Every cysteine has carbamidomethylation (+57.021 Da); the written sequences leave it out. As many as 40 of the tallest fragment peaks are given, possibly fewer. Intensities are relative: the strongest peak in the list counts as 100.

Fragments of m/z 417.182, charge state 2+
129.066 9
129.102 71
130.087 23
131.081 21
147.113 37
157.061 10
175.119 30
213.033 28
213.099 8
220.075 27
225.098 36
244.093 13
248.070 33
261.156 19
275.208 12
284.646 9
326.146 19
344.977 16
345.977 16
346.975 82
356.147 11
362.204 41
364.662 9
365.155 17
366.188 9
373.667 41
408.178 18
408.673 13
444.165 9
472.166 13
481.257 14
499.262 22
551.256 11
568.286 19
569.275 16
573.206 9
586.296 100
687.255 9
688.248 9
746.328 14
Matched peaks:
147.113 y1+ +K
261.156 y2+ +N
362.204 y3+ +T
499.262 y4+ +H
586.296 y5+ +S
746.328 y6+ +C
373.667 y6++
248.070 b2+ +SC
472.166 b4+ +SH
573.206 b5+ +T
687.255 b6+ +N
129.102 y1-H2O+
130.087 y1-NH3+
481.257 y4-H2O+
568.286 y5-H2O+
569.275 y5-NH3+
284.646 y5-H2O++
364.662 y6-H2O++
365.155 y6-NH3++
220.075 a2+
444.165 a4+
408.178 precursor-H2O++
408.673 precursor-NH3++
225.098 int(SH)
326.146 int(SHT)
First choice: SCSHTNK
Conf.: high, 99%
Other candidates: none close
Molecular formula: C31H52N12O13S
Share of listed intensity explained: 69%
Bonds covered: 6 of 6
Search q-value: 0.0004
Species: Dicentrarchus labrax
Measured neutral mass: 832.349 Da
Cleavage: one end was not made by the enzyme
Order taken from the database: none

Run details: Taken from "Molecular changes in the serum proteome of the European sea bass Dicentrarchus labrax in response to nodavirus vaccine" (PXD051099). The sample was taken from Dicentrarchus labrax. Experimental condition: material: blood serum. Digestion: trypsin. Data acquired on Orbitrap Exploris 480.